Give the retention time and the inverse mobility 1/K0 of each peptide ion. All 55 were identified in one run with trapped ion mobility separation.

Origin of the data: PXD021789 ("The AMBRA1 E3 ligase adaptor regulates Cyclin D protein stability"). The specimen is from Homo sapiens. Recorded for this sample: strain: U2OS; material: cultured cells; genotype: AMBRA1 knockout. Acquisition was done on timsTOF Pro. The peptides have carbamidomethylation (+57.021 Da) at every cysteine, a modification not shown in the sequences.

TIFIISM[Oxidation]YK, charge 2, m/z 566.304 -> 1/K0 0.916, RT 22.1 min
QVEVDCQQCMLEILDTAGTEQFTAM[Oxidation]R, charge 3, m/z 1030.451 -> 1/K0 1.191, RT 31.8 min
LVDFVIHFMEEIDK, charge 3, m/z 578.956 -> 1/K0 0.859, RT 37.4 min
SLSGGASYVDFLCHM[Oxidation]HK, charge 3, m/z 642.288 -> 1/K0 0.905, RT 20.0 min
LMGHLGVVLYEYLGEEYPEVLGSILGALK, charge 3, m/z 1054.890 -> 1/K0 1.126, RT 46.9 min
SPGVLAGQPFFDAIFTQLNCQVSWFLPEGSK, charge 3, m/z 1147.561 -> 1/K0 1.128, RT 46.9 min
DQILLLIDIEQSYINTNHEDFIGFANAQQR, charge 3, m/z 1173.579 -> 1/K0 1.105, RT 39.8 min
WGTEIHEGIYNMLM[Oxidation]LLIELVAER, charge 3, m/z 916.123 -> 1/K0 1.019, RT 47.1 min
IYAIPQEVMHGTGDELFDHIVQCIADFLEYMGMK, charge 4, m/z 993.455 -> 1/K0 1.012, RT 47.1 min
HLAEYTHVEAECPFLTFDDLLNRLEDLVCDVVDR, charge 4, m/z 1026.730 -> 1/K0 1.025, RT 47.0 min
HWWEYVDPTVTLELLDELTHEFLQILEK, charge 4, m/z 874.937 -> 1/K0 1.047, RT 47.1 min
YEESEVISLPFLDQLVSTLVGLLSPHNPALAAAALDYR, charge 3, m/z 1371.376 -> 1/K0 1.265, RT 47.2 min
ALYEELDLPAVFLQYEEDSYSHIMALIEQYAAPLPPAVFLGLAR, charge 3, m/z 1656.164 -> 1/K0 1.269, RT 47.1 min
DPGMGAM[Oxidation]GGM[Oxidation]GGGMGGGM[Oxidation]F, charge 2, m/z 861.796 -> 1/K0 1.057, RT 17.8 min
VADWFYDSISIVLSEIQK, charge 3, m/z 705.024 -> 1/K0 0.950, RT 45.3 min
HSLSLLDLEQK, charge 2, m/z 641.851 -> 1/K0 0.978, RT 20.0 min
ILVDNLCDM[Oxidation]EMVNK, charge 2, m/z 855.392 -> 1/K0 1.092, RT 21.5 min
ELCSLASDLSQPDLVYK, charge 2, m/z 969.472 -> 1/K0 1.170, RT 25.2 min
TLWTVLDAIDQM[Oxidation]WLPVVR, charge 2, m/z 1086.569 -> 1/K0 1.221, RT 43.6 min
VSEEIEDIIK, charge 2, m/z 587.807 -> 1/K0 0.903, RT 19.8 min
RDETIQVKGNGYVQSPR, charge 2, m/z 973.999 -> 1/K0 1.155, RT 35.0 min
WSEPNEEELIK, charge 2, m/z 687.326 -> 1/K0 0.962, RT 18.3 min
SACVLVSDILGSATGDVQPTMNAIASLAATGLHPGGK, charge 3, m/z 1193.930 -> 1/K0 1.141, RT 41.7 min
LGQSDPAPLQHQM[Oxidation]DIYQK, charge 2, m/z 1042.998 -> 1/K0 1.199, RT 13.8 min
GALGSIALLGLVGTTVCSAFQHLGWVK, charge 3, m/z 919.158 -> 1/K0 1.158, RT 46.9 min
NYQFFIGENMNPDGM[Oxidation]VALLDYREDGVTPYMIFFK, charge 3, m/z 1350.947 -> 1/K0 1.221, RT 40.5 min
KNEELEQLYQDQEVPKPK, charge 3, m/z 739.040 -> 1/K0 0.982, RT 16.7 min
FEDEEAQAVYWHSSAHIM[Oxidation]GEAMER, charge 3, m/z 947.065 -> 1/K0 1.041, RT 19.4 min
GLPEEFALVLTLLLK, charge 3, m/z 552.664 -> 1/K0 0.871, RT 47.1 min
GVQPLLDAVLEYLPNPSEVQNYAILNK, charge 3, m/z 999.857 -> 1/K0 1.072, RT 43.9 min
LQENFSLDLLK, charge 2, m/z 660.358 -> 1/K0 0.990, RT 26.1 min
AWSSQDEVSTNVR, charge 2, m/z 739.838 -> 1/K0 1.002, RT 12.0 min
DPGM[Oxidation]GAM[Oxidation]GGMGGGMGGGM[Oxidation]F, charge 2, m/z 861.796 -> 1/K0 1.057, RT 17.9 min
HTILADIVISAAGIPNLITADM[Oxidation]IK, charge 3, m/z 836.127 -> 1/K0 0.978, RT 39.6 min
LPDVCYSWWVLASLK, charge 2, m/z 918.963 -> 1/K0 1.138, RT 37.1 min
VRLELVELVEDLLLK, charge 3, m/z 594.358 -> 1/K0 0.898, RT 45.4 min
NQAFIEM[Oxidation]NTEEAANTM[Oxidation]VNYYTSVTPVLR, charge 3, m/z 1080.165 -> 1/K0 1.104, RT 26.5 min
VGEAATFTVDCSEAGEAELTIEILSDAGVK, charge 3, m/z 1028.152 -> 1/K0 1.202, RT 38.3 min
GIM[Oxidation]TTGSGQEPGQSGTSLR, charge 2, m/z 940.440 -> 1/K0 1.100, RT 10.0 min
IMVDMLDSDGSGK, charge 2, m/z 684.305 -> 1/K0 0.977, RT 18.6 min
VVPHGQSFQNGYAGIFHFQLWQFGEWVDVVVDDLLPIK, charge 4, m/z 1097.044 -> 1/K0 1.036, RT 47.0 min
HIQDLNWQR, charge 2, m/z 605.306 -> 1/K0 0.919, RT 12.4 min
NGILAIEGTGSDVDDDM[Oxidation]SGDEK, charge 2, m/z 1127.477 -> 1/K0 1.213, RT 18.6 min
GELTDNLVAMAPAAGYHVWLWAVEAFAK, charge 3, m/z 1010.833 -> 1/K0 1.092, RT 46.1 min
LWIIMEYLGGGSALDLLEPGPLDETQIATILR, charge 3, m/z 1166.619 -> 1/K0 1.213, RT 46.9 min
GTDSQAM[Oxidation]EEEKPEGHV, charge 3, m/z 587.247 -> 1/K0 0.856, RT 5.0 min
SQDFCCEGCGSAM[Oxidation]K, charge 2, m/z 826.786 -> 1/K0 1.028, RT 6.4 min
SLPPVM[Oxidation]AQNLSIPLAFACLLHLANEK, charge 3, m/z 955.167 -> 1/K0 1.170, RT 41.8 min
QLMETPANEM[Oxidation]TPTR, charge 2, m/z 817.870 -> 1/K0 1.024, RT 11.9 min
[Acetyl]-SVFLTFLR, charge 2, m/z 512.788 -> 1/K0 0.860, RT 29.8 min
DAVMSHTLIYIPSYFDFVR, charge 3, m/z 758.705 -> 1/K0 1.020, RT 36.2 min
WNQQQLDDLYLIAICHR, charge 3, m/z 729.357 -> 1/K0 0.958, RT 31.6 min
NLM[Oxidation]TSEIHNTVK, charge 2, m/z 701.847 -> 1/K0 1.017, RT 8.6 min
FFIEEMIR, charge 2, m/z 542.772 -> 1/K0 0.896, RT 25.9 min
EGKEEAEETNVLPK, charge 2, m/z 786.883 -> 1/K0 1.029, RT 9.9 min